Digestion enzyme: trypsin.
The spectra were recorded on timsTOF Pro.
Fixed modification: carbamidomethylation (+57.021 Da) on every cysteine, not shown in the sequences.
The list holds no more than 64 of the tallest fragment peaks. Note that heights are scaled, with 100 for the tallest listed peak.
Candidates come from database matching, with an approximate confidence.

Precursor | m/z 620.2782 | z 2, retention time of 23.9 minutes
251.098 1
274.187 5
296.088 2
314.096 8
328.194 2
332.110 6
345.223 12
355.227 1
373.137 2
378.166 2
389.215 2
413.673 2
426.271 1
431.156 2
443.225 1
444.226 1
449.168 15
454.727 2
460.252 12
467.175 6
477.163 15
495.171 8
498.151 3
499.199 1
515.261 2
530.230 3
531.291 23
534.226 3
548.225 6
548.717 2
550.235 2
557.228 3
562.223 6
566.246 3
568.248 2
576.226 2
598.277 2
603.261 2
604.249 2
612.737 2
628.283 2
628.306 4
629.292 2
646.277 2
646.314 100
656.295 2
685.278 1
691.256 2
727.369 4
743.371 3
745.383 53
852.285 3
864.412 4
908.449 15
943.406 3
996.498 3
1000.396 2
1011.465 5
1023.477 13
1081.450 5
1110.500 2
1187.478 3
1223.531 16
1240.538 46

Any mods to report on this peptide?
No, nothing to report.

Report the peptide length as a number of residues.
The peptide has 11 residues.

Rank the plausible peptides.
{"ESDYVDADAVR": "99%"}

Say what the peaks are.
y2 274.187 | y3 345.223 | y4 460.252 | y5 531.291 | y6 646.314 | y7 745.383 | y8 908.449 | y8^2 454.727 | y9 1023.477 | y10 1110.500 | b3 332.110 | b4 495.171 | y3-NH3 328.194 | y4-NH3 443.225 | y6-H2O 628.306 | y6-NH3 629.292 | y7-H2O 727.369 | b3-H2O 314.096 | b4-H2O 477.163 | b5-H2O 576.226 | b6-H2O 691.256 | a4 467.175 | int. DADA 373.137 | int. DYV 378.166